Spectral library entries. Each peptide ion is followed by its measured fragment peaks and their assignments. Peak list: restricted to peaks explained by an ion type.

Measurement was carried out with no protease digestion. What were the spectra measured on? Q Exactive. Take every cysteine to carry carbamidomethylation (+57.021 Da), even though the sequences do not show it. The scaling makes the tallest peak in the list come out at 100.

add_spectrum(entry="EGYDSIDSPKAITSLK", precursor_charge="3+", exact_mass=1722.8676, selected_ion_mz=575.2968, peak_list={
    147.113: (45, "y1"),
    169.061: (42, "b2-H2O"),
    173.129: (56, "int SI-CO"),
    201.124: (26, "int SI"),
    203.066: (24, "int DS"),
    215.139: (24, "int IT"),
    226.155: (25, "int PK"),
    332.124: (31, "b3-H2O"),
    429.277: (35, "y8++"),
    448.276: (37, "y4"),
    472.793: (49, "y9++"),
    521.302: (26, "y10-H2O++"),
    530.305: (57, "y10++"),
    569.620: (25, "precursor-NH3+++"),
    586.847: (51, "y11++"),
    621.359: (28, "y12-H2O++"),
    630.365: (100, "y12++"),
    632.398: (31, "y6"),
    678.876: (64, "y13-H2O++"),
    857.548: (61, "y8"),
    944.581: (22, "y9"),
    1059.607: (51, "y10")
})
Confidence: 99%

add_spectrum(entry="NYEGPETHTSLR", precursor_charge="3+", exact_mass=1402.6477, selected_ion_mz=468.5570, peak_list={
    155.082: (19, "int GP"),
    175.119: (41, "y1"),
    199.108: (12, "int PE-CO"),
    227.103: (26, "int PE"),
    239.114: (20, "int TH"),
    250.119: (100, "a2"),
    261.087: (24, "b2-NH3"),
    278.114: (15, "b2"),
    284.125: (15, "int EGP"),
    298.170: (14, "y5-H2O++"),
    307.175: (16, "y5++"),
    348.693: (16, "y6-H2O++"),
    357.699: (23, "y6++"),
    375.236: (35, "y3"),
    461.741: (14, "y8-H2O++"),
    470.747: (52, "y8++"),
    476.283: (100, "y4"),
    490.252: (30, "y9-H2O++"),
    499.257: (81, "y9++"),
    554.774: (50, "y10-H2O++"),
    563.778: (12, "y10++"),
    595.332: (12, "y5-H2O"),
    613.342: (91, "y5"),
    696.381: (11, "y6-H2O"),
    714.390: (85, "y6"),
    825.423: (16, "y7-H2O"),
    843.433: (39, "y7"),
    940.485: (15, "y8"),
    997.508: (11, "y9")
})
Confidence: 99%